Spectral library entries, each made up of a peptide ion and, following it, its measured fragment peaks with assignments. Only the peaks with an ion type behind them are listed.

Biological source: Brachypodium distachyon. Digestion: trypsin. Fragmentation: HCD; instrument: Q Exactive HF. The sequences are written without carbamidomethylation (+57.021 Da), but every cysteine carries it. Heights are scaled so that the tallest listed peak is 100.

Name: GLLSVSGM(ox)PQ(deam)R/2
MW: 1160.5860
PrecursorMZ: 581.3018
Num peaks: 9
143.118 100 a2+
171.113 71 b2+
175.119 31 y1+
371.234 6 b4+
628.310 13 y6-CH4SO+
692.304 21 y6+
791.366 5 y7+
814.408 7 y8-CH4SO+
878.396 9 y8+
Match confidence: 90%

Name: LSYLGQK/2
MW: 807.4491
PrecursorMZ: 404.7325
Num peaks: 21
129.102 38 y1-H2O+
130.087 14 y1-NH3+
136.076 100 Y immonium
147.113 29 y1+
158.092 8 internal-GQ-CO
173.129 28 a2+
186.087 5 internal-GQ
201.124 16 b2+
223.108 5 internal-SY-CO
249.160 6 internal-YL-CO
251.102 6 internal-SY
258.146 4 y2-NH3+
275.172 4 y2+
277.155 4 internal-YL
315.164 6 y3-NH3+
332.193 28 y3+
346.177 5 b3-H2O+
364.186 5 b3+
445.277 17 y4+
608.341 23 y5+
695.371 41 y6+
Match confidence: 99%